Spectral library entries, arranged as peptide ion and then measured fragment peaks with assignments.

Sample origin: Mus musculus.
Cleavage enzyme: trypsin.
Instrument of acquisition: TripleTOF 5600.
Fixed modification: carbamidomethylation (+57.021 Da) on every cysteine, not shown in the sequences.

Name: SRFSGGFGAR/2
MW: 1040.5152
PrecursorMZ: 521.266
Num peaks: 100
101.070 13
110.069 31
112.087 22 immonium R-NH3
113.071 19
115.087 17
116.070 20
120.082 53 immonium F
129.103 53
130.088 18
136.076 56
147.115 17
158.092 27 y1-NH3
175.117 54 y1
185.107 18
201.124 15
207.116 22
209.102 15
215.126 14
227.112 100 b2-NH3
229.131 13 y2-NH3
244.142 15 b2
253.086 31
258.147 22
259.146 13
267.144 13
286.154 23 y3-NH3
294.174 15
303.172 12 y3
305.154 15
314.119 12
321.152 15
331.141 12
333.189 14
347.164 12
349.144 10
355.092 12
355.165 13
372.179 14
373.178 10
374.195 15
391.206 12 b3
404.254 13
407.218 10
417.186 12
441.259 12
447.241 17
462.227 10
469.237 15 y9-NH3++
485.211 12
495.229 10
496.260 17
506.275 10
507.255 12 y5
512.256 14 p-H2O++
531.193 13
533.297 19
534.276 15
547.253 12 y6-NH3
557.240 10
561.202 10
564.284 65 y6
572.261 12
577.245 12
592.261 12
592.290 44 b6
601.313 10
602.323 13
607.302 12
616.284 15
619.344 18
622.298 16
651.309 58 y7
651.336 29
680.310 32
694.317 10
709.321 13
710.324 13
711.357 36
711.379 19
727.324 17
737.331 22
739.352 19 b7
762.327 10
768.380 29
781.372 12 y8-NH3
786.403 13
796.378 36 b8
798.374 53
798.393 46 y8
798.424 29
835.388 10
839.418 41
867.403 19 b9
884.425 24
885.401 13
906.415 7
923.443 8
973.499 16
1030.507 12
1112.502 7
Assignment confidence: very strong

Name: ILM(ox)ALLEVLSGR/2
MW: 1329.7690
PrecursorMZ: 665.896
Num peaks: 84
120.083 12
129.105 15
133.046 6
180.103 11
191.087 7
195.102 8
199.181 16 a2
201.126 13
211.150 12
215.107 7
215.150 9
219.084 15
227.178 21 b2
233.168 7
243.133 18
244.095 6
244.165 8
253.185 7
261.128 13
268.170 13
302.164 8
304.173 10
314.154 5
319.180 17
324.208 7
329.091 8
332.155 9
332.169 27
342.199 16 LEV internal
360.163 8
374.218 16 b3
381.253 7
415.228 9 y4-NH3
417.252 8 a4
427.252 5 ALLE internal
432.254 16 y4
437.233 6
445.248 20 b4
449.198 6
484.290 6
497.290 7
510.288 6
531.320 27 y5
531.349 11
542.333 7
612.251 18
613.267 9
642.348 15 y6-H2O
660.348 24
660.377 26 y6
671.409 6 b6
673.347 7
711.324 5
712.322 5
726.422 4
756.445 5
771.465 4
773.449 100 y7
856.406 6
859.449 4
871.580 13
886.525 31 y8
886.568 16
887.553 5
957.544 16
957.572 36 y9
957.601 16
957.625 12
970.503 10
984.646 6
985.612 6
1013.550 8
1013.614 5
1040.574 19
1040.614 52 y10-CH4SO
1059.553 7
1104.612 13 y10
1153.686 15 y11-CH4SO
1163.684 3
1222.659 3
1222.673 5
1240.656 3
1350.678 3
1563.898 4
Assignment confidence: very strong